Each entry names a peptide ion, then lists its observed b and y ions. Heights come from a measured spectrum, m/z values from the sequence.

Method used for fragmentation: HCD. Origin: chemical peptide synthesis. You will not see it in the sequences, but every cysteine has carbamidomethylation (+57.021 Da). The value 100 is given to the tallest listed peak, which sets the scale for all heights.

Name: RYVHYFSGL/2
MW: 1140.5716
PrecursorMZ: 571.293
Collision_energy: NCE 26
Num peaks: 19
132.1019 13 y1
189.1234 15 y2
276.1554 26 y3
278.6532 25 b4^2
320.1717 2 b2
360.1848 90 b5^2
419.2401 18 b3
423.2238 17 y4
433.7190 65 b6^2
477.2350 70 b7^2
505.7458 47 b8^2
556.2991 100 b4
586.2871 9 y5
719.3624 59 b5
723.3461 11 y6
822.4145 1 y7
866.4308 29 b6
953.4628 5 b7
1010.4843 5 b8

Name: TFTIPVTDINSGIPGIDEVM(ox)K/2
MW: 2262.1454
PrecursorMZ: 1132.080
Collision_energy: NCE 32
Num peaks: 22
147.1128 1 y1
249.1234 32 b2
294.1482 8 y2
350.1711 45 b3
393.2166 4 y3
463.2551 3 b4
522.2592 7 y4
637.2861 9 y5
750.3702 2 y6
807.3917 3 y7
852.4296 1 y16^2
900.9561 7 y17^2
904.4445 100 y8
1017.5285 3 y9
1074.5499 7 y10
1161.5820 7 y11
1275.6249 10 y12
1388.7090 5 y13
1503.7360 3 y14
1604.7836 5 y15
1703.8521 1 y16
1800.9048 14 y17

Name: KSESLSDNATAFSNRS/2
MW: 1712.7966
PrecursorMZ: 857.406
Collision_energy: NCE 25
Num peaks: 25
216.1343 19 b2
262.1510 10 y2
345.1768 24 b3
376.1939 9 y3
432.2089 18 b4
463.2259 58 y4
545.2930 52 b5
610.2944 60 y5
632.3250 19 b6
681.3315 43 y6
747.3519 65 b7
782.3792 47 y7
793.3581 26 y15^2
804.8843 64 b15^2
853.4163 41 y8
932.4319 21 b9
967.4592 100 y9
1033.4796 14 b10
1082.4861 42 y10
1104.5167 21 b11
1169.5182 90 y11
1251.5852 18 b12
1282.6022 22 y12
1369.6343 20 y13
1498.6769 13 y14

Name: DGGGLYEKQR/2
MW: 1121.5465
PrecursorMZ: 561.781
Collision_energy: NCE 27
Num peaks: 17
175.1190 17 y1
287.0986 13 b4
303.1775 15 y2
400.1827 16 b5
418.7349 8 y6^2
431.2725 22 y3
447.2456 11 y7^2
475.7563 28 y8^2
504.2671 100 y9^2
560.3151 33 y4
563.2460 7 b6
692.2886 6 b7
723.3784 73 y5
836.4625 14 y6
893.4839 8 y7
948.4421 7 b9
950.5054 6 y8

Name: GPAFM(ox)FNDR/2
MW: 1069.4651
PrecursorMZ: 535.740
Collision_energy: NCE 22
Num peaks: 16
155.0815 51 b2
175.1190 16 y1
226.1186 64 b3
290.1459 5 y2
373.1870 23 b4
404.1888 15 y3
423.1842 29 y6^2
458.7027 12 y7^2
507.2291 54 y8^2
520.2224 23 b5
551.2573 54 y4
698.2927 85 y5
781.3338 15 b7
845.3610 100 y6
896.3607 13 b8
916.3982 79 y7

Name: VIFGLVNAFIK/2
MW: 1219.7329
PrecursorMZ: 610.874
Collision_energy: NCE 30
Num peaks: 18
147.1128 4 y1
213.1598 44 b2
260.1969 3 y2
360.2282 3 b3
402.7525 2 y7^2
407.2653 6 y3
417.2496 7 b4
431.2633 1 y8^2
478.3024 6 y4
504.7975 11 y9^2
530.3337 2 b5
561.3395 1 y10^2
592.3453 16 y5
691.4138 26 y6
804.4978 13 y7
861.5193 46 y8
1008.5877 100 y9
1121.6718 3 y10

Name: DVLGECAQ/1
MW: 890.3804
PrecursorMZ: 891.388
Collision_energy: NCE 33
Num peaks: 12
147.0764 91 y1
215.1026 99 b2
218.1135 54 y2
328.1867 49 b3
378.1442 100 y3
385.2082 52 b4
507.1868 3 y4
514.2507 33 b5
564.2083 9 y5
674.2814 7 b6
677.2923 15 y6
745.3185 4 b7

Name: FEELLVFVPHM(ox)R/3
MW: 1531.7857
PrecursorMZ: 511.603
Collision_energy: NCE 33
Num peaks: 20
175.1190 4 y1
230.1103 4 y3^2
277.1183 47 b2
278.6367 37 y4^2
322.1544 3 y2
328.1709 5 y5^2
401.7051 6 y6^2
406.1609 19 b3
451.2393 6 y7^2
459.2133 8 y3
507.7813 4 y8^2
519.2449 9 b4
556.2661 100 y4
564.3234 2 y9^2
632.3290 7 b5
655.3344 21 y5
731.3974 7 b6
802.4028 40 y6
901.4713 17 y7
1014.5554 4 y8

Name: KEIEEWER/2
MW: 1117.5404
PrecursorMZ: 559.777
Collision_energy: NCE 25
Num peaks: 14
175.1190 26 y1
258.1448 18 b2
304.1616 7 y2
371.2289 21 b3
431.2087 1 y6^2
490.2408 21 y3
500.2715 8 b4
619.2834 28 y4
629.3141 8 b5
748.3260 46 y5
815.3934 3 b6
861.4101 100 y6
944.4360 8 b7
990.4527 96 y7

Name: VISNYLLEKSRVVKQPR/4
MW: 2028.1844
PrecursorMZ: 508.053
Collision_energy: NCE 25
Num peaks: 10
213.1598 7 b2
539.3262 2 y13^3
549.3488 1 y9^2
577.3406 3 y14^3
606.3513 100 y15^3
613.8701 2 y10^2
644.0460 16 y16^3
670.4120 4 y11^2
726.9541 3 y12^2
808.4858 2 y13^2

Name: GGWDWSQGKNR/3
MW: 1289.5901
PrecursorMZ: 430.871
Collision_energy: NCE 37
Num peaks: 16
115.0502 15 b2
175.1190 26 y1
237.6428 4 y4^2
289.1619 24 y2
301.1295 4 b3
301.6721 3 y5^2
345.1881 24 y6^2
416.1565 1 b4
417.2568 10 y3
438.2278 11 y7^2
474.2783 78 y4
495.7412 10 y8^2
602.3369 34 y5
689.3689 100 y6
875.4482 7 y7
990.4752 5 y8